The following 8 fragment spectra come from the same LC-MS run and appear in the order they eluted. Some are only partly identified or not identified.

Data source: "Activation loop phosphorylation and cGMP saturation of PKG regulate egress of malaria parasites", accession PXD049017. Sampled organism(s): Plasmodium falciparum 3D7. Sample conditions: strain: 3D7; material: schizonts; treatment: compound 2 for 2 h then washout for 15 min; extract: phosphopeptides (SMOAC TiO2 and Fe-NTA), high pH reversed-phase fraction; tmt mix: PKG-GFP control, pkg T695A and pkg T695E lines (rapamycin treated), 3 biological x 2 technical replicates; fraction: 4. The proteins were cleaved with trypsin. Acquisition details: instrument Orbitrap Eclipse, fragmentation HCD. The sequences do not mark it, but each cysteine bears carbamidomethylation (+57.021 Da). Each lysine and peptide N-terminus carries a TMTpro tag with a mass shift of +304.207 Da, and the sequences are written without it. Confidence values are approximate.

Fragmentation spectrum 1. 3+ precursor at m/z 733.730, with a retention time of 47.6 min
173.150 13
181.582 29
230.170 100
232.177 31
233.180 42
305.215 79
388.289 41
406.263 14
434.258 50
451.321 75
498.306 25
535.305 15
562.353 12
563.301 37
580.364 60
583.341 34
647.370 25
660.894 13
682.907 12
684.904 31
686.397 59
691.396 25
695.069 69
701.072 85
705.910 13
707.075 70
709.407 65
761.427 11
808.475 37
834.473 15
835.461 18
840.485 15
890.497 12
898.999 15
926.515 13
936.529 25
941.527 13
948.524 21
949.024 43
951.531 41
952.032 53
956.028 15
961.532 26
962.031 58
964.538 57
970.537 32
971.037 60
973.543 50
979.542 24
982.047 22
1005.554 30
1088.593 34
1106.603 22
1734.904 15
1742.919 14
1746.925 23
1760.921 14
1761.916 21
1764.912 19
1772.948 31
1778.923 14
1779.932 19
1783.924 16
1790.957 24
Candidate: EEKTS(ph)QVEEK (probable) or EEKT(ph)SQVEEK (unlikely)
Positional isomers that this scan does not fully resolve.
Protein match: Uncharacterized protein (PF3D7_1467600, A0A144A2Q6) | Precursor neutral mass: 2198.168 Da
What each peak is (top candidate): [(701.072, "p-H3PO4 3+"), (305.215, "tag ion"), (451.321, "y1"), (709.407, "y3"), (580.364, "y2"), (434.258, "b1"), (563.301, "b2"), (808.475, "y4"), (583.341, "b5-H3PO4 2+"), (1005.554, "y6-H3PO4"), (498.306, "b3 2+"), (936.529, "y5"), (647.370, "b6-H3PO4 2+"), (691.396, "y3-H2O"), (1106.603, "y7-H3PO4"), (535.305, "a2"), (834.473, "y9-H3PO4 2+"), (406.263, "a1"), (562.353, "y2-H2O"), (761.427, "b8-H3PO4 2+")]

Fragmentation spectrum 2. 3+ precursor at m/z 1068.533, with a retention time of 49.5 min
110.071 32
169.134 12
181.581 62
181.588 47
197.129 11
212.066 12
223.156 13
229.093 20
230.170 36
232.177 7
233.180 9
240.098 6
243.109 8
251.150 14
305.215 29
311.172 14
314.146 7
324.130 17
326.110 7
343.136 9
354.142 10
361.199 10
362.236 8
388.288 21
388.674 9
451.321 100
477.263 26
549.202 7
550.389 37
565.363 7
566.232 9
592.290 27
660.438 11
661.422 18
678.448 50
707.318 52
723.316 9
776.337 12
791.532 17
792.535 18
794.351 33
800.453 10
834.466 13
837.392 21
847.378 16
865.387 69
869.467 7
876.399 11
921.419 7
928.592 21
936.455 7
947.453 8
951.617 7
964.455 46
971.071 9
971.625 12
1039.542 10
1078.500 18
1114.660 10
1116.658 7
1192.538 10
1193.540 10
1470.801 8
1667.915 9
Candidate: GDDDSAVNNNGSSPVNNQGEHIQVK (confident)
Protein match: Small ubiquitin-related modifier (PF3D7_0505800, Q8I444) | Precursor neutral mass: 3202.577 Da
What each peak is: [(451.321, "y1"), (865.387, "b6"), (707.318, "b4"), (678.448, "y3"), (964.455, "b7"), (550.389, "y2"), (794.351, "b5"), (110.071, "immonium H"), (305.215, "tag ion"), (592.290, "b3"), (477.263, "b2"), (837.392, "a6"), (928.592, "y5"), (229.093, "NN internal"), (661.422, "y3-NH3"), (1078.500, "b8"), (791.532, "y4"), (324.130, "GEH internal"), (847.378, "b6-H2O"), (311.172, "PVN internal"), (251.150, "HI internal"), (223.156, "HI-CO internal"), (776.337, "b5-H2O"), (169.134, "PV-CO internal"), (660.438, "y3-H2O"), (197.129, "PV internal"), (1114.660, "y7"), (1193.540, "b9 iso1"), (1192.538, "b9"), (343.136, "NNN internal"), (243.109, "NQ internal"), (362.236, "b1"), (1470.801, "y10"), (936.455, "a7")]

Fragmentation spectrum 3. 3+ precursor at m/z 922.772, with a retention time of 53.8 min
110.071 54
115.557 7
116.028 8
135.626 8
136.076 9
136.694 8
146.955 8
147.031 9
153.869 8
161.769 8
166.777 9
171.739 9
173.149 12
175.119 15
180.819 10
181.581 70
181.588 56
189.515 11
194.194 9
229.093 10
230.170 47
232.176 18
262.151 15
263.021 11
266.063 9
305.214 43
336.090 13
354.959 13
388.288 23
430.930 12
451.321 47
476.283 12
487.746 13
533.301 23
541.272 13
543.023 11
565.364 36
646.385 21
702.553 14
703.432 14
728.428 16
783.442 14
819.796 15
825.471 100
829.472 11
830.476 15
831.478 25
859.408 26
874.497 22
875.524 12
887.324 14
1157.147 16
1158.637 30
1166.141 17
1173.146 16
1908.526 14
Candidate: NNIHNS(ph)DYLDEHTTYNK (probable)
Protein match: Uncharacterized protein (PF3D7_1117900, Q8III9) | Precursor neutral mass: 2765.294 Da
What each peak is: [(110.071, "immonium H"), (451.321, "y1"), (305.214, "tag ion"), (565.364, "y2"), (533.301, "b2"), (646.385, "b3"), (728.428, "y3"), (783.442, "b4"), (541.272, "b7-H3PO4 2+"), (829.472, "y4"), (136.076, "immonium Y")]

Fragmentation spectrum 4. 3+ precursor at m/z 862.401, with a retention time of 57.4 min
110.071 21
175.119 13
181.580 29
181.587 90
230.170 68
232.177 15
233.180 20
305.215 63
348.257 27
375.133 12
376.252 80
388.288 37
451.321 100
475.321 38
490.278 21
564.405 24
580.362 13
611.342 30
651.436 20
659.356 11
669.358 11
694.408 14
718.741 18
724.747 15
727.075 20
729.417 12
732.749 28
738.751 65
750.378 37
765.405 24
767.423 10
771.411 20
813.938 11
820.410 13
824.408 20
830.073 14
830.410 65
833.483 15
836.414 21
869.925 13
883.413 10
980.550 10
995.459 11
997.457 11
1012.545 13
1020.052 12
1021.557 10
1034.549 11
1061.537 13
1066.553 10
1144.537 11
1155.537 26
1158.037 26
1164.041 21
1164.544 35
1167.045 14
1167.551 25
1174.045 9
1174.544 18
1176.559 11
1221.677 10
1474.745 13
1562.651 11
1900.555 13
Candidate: AVCDMNS(ph)SDIEERNEK (possible) or AVCDMNSS(ph)DIEERNEK (possible)
Positional isomers that this scan does not fully resolve.
Protein match: CCR4-NOT transcription complex subunit 4, putative (PF3D7_1235300, Q8I569) | Precursor neutral mass: 2584.181 Da
What each peak is (top candidate): [(451.321, "y1"), (376.252, "b1"), (305.215, "tag ion"), (475.321, "b2"), (750.378, "b4"), (611.342, "y7 2+"), (348.257, "a1"), (490.278, "y5 2+"), (833.483, "y4-NH3"), (694.408, "y3"), (580.362, "y2"), (375.133, "VCD internal"), (995.459, "b6"), (1221.677, "y7")]

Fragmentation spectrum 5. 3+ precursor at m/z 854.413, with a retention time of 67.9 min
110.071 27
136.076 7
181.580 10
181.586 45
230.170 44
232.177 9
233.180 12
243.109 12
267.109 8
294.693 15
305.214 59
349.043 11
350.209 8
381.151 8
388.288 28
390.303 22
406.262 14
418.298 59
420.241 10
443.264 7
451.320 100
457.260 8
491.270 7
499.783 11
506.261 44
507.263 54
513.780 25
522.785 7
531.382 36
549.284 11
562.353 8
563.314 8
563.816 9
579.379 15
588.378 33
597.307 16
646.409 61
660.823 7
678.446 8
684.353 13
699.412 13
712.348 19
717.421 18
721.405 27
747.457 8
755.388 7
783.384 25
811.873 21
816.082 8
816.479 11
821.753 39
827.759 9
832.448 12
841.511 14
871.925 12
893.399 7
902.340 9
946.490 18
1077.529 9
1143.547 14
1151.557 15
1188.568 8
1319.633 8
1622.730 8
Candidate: TISDNRSDNMS(ph)DYVQK (probable)
Protein match: Uncharacterized protein (PF3D7_1238500, Q8I538) | Precursor neutral mass: 2560.217 Da
What each peak is: [(451.320, "y1"), (305.214, "tag ion"), (821.753, "p-H3PO4 3+"), (721.405, "b4"), (811.873, "b12-H3PO4 2+"), (597.307, "b8 2+"), (579.379, "y2"), (841.511, "y4"), (406.262, "b1"), (871.925, "y12-H3PO4 2+"), (678.446, "y3"), (562.353, "y2-NH3"), (1622.730, "b12-H3PO4"), (893.399, "b13-H3PO4 2+"), (136.076, "immonium Y")]
Further peaks fit a co-eluting peptide: IIDTS(ph)NNVNQMNDEHK/3 at m/z 854.08, with b2 531.382, y2 588.378, b3 646.409, y3 717.421, b4 747.457, y4 832.448, y5 946.490, y6 1077.529, y8 1319.633

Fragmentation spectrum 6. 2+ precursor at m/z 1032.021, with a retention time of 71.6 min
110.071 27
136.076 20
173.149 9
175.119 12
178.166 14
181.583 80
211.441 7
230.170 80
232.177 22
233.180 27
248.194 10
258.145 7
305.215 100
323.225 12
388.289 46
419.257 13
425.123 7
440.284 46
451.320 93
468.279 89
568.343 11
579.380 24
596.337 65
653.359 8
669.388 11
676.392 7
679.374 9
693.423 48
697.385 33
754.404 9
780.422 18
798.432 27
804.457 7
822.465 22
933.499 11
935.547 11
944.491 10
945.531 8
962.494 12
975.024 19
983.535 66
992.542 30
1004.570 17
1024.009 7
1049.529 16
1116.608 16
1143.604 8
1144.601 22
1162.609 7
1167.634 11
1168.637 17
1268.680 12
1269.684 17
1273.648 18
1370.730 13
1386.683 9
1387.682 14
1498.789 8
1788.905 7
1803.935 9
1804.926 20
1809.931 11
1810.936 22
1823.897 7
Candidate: YQTTYS(ph)IENQK (confident)
Protein match: Uncharacterized protein (PF3D7_1139800, Q8IHW8) | Precursor neutral mass: 2062.027 Da
What each peak is: [(305.215, "tag ion"), (451.320, "y1"), (468.279, "b1"), (596.337, "b2"), (693.423, "y3"), (440.284, "a1"), (697.385, "b3"), (798.432, "b4"), (579.380, "y2"), (822.465, "y4"), (136.076, "immonium Y"), (780.422, "b4-H2O"), (1004.570, "y6-H3PO4"), (1269.684, "y8-H3PO4 iso1"), (1387.682, "b9-H3PO4 iso1"), (1268.680, "y8-H3PO4"), (935.547, "y5"), (669.388, "a3"), (1167.634, "y7-H3PO4"), (568.343, "a2"), (1386.683, "b9-H3PO4"), (679.374, "b3-H2O"), (1143.604, "b7-H3PO4"), (676.392, "y3-NH3"), (804.457, "y4-H2O")]

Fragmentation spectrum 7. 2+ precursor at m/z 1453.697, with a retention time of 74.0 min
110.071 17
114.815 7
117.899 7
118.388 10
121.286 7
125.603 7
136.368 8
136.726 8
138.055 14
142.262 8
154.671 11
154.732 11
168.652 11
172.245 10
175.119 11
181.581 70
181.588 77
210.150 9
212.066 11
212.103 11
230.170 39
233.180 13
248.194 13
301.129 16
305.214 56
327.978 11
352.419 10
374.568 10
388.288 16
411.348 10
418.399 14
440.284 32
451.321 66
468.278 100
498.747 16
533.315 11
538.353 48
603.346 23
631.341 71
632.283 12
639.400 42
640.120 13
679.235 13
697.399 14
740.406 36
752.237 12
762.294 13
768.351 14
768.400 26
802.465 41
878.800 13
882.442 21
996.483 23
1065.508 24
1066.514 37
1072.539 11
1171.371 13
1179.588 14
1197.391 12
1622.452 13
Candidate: YYHNNS(ph)IVGDQENSVYTSK (likely) or YYHNNSIVGDQENS(ph)VYTSK (unlikely)
Positional isomers that this scan does not fully resolve.
Protein match: Uncharacterized protein (PF3D7_1227700, Q8I5E1) | Precursor neutral mass: 2905.379 Da
What each peak is (top candidate): [(468.278, "b1"), (631.341, "b2"), (451.321, "y1"), (305.214, "tag ion"), (538.353, "y2"), (639.400, "y3"), (802.465, "y4"), (740.406, "a3"), (440.284, "a1"), (768.400, "b3"), (1065.508, "b6-H3PO4"), (996.483, "b5"), (603.346, "a2"), (882.442, "b4"), (110.071, "immonium H"), (301.129, "YH internal")]

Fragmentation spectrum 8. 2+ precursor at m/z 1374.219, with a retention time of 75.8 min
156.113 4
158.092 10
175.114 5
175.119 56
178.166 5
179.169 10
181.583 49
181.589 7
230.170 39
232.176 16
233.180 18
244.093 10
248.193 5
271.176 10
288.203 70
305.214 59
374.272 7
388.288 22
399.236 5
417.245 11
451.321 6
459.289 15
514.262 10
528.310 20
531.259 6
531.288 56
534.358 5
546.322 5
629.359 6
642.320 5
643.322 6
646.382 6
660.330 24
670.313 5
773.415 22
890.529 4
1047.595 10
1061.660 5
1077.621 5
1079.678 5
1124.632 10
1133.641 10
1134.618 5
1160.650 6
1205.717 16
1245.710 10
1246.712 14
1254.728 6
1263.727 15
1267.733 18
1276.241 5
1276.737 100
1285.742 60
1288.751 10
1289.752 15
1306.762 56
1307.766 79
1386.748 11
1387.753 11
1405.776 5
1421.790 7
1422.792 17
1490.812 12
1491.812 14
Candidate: PGS(ph)TKS(ph)DTKLENEIR (possible) or PGST(ph)KS(ph)DTKLENEIR (possible) or PGSTKS(ph)DT(ph)KLENEIR (unlikely)
Positional isomers that this scan does not fully resolve.
Protein match: DNA/RNA-binding protein ALBA2 (ALBA2, Q8IDN4) | Precursor neutral mass: 2746.423 Da
What each peak is (top candidate): [(1307.766, "y8 iso1"), (288.203, "y2"), (305.214, "tag ion"), (175.119, "y1"), (1306.762, "y8"), (531.288, "y4"), (660.330, "y5"), (773.415, "y6"), (528.310, "b3-H3PO4"), (1205.717, "y7"), (459.289, "b2"), (1289.752, "y8-H2O iso1"), (1491.812, "y10-H3PO4 iso1"), (1490.812, "y10-H3PO4"), (417.245, "y3"), (271.176, "y2-NH3"), (1288.751, "y8-H2O"), (514.262, "y4-NH3"), (158.092, "y1-NH3"), (1421.790, "y9"), (374.272, "a1"), (629.359, "b4-H3PO4"), (1061.660, "b5-H3PO4"), (642.320, "y5-H2O"), (399.236, "y3-H2O")]